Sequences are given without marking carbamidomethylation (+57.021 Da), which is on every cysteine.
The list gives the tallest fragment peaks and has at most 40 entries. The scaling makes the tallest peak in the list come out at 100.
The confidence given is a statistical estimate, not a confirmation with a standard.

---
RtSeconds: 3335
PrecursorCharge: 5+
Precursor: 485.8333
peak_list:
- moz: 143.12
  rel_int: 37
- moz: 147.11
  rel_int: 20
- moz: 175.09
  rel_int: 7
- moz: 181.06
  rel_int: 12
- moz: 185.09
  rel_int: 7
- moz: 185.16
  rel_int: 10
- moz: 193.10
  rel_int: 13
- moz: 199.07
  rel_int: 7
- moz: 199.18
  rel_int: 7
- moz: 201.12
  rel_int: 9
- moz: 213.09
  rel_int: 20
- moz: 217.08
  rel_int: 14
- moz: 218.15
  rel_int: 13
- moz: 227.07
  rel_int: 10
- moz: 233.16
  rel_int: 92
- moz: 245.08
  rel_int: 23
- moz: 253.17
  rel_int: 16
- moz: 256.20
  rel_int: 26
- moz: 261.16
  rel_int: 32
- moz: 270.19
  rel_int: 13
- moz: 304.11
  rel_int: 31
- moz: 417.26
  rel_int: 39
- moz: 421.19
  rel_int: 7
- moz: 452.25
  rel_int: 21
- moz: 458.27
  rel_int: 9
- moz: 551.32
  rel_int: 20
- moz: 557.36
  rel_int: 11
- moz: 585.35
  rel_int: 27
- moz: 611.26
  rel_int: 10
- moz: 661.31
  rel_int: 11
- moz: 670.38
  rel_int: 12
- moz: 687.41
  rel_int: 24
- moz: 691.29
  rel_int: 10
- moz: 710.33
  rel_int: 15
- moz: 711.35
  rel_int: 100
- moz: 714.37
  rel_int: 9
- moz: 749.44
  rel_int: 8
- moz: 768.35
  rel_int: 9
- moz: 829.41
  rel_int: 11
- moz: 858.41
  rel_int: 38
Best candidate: LRFPAEDEFPDLSGHNNHMAK (90%)
Elemental formula: C106H157N31O33S
Theoretical neutral mass: 2424.1281 Da
Mass error: +0.8 ppm
Bonds covered: 6 of 20
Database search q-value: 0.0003
Protein's organism: Bos taurus
Residues whose order the peaks leave open: L1-R2, P4-A5, E6-D7, E8-M19
Interpreted peaks:
y1: 147.11
y2-17: 201.12
y2: 218.15
b2-17: 253.17
b2: 270.19
b3: 417.26
a5: 557.36
b5: 585.35
b7: 829.41

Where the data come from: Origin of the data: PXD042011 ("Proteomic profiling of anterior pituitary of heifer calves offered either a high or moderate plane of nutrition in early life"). The sample material stems from Bos taurus. Experimental condition: material: anterior pituitary; time: 21 weeks of age. Enzyme: trypsin. The fragmentation method was HCD, and the measurements were made on Q Exactive HF.